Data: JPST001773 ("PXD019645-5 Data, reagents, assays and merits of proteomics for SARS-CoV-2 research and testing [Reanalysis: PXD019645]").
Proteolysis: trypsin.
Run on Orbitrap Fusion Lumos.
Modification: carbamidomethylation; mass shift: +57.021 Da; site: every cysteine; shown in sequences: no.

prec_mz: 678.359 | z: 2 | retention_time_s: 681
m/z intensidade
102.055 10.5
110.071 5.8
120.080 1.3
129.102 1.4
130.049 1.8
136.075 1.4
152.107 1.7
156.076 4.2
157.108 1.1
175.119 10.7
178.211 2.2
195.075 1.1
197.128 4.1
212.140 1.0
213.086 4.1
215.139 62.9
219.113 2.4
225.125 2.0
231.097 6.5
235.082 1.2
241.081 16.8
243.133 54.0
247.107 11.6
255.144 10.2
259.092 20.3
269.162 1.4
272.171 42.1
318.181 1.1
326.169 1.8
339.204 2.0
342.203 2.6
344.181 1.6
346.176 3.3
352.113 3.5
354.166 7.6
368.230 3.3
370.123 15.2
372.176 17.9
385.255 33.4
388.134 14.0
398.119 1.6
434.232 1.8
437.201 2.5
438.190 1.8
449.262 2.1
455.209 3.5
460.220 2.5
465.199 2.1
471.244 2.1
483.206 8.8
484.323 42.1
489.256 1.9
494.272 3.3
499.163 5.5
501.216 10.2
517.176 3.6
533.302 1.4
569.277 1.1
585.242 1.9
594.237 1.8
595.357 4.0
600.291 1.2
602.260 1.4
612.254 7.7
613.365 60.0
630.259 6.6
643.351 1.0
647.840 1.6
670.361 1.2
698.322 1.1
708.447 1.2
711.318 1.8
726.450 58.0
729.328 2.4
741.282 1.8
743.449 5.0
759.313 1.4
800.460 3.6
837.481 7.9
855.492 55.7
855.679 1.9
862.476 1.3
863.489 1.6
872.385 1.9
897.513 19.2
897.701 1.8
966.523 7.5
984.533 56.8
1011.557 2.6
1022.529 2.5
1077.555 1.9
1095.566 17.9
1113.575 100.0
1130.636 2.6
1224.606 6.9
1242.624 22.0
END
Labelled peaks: 175.119 = y1 +R, 272.171 = y2 +P, 385.255 = y3 +L, 484.323 = y4 +V, 613.365 = y5 +E, 726.450 = y6 +L, 855.492 = y7 +E, 984.533 = y8 +E, 1113.575 = y9 +E, 1242.624 = y10 +E, 243.133 = b2 +LE, 372.176 = b3 +E, 501.216 = b4 +E, 630.259 = b5 +E, 872.385 = b7 +LE, 157.108 = y1-H2O, 255.144 = y2-NH3, 368.230 = y3-NH3, 595.357 = y5-H2O, 837.481 = y7-H2O, 966.523 = y8-H2O, 1095.566 = y9-H2O, 1224.606 = y10-H2O, 225.125 = b2-H2O, 354.166 = b3-H2O, 483.206 = b4-H2O, 612.254 = b5-H2O, 215.139 = a2, 344.181 = a3, 231.097 = int EE-CO, 241.081 = int EE-H2O, 259.092 = int EE, 342.203 = int LEV, 370.123 = int EEE-H2O, 388.134 = int EEE, 471.244 = int ELEV, 517.176 = int EEEE, 102.055 = imm E
Shortlist:
1. LEEEELEVLPR, 0.99
Formula: C59H98N14O22
Calculated monoisotopic mass: 1354.6980 Da
Share of listed intensity explained: 84%
Stretches of unproven order: none